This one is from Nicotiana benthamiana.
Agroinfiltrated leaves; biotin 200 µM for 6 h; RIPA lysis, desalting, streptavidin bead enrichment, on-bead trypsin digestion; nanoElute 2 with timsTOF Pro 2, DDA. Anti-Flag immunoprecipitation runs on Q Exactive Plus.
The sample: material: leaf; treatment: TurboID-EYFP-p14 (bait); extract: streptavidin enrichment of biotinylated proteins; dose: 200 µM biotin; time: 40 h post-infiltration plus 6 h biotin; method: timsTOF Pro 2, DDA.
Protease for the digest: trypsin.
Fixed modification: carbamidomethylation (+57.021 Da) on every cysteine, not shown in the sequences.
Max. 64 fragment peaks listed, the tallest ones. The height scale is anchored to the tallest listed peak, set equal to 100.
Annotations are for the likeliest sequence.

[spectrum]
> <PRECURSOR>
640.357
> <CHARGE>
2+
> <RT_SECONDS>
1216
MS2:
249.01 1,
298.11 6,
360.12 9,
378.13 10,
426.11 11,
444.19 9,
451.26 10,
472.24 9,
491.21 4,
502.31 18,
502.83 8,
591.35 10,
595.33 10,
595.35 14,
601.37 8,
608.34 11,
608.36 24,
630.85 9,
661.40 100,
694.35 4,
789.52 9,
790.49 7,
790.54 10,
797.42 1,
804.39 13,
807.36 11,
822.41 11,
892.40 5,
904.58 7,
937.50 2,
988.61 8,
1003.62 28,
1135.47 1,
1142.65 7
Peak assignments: 451.26 is y3 +YLR; 661.40 is y5 +PI; 1003.62 is y8 +TLK; 502.31 is y8^2; 378.13 is b3 +M[Oxidation]ET; 491.21 is b4 +L; 360.12 is b3-H2O
Proposed peptide: M[Oxidation]ETLKPIYLR
ID confidence: very high, 99%
Chemical formula: C58H98N14O16S | Theoretical neutral mass: 1278.7006 Da | Matched intensity: 44% | Bonds covered: 5 of 9 | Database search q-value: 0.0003 | Neutral mass: 1278.699 Da | Order not shown by the fragments: M1-E2, P6-I7, Y8-R10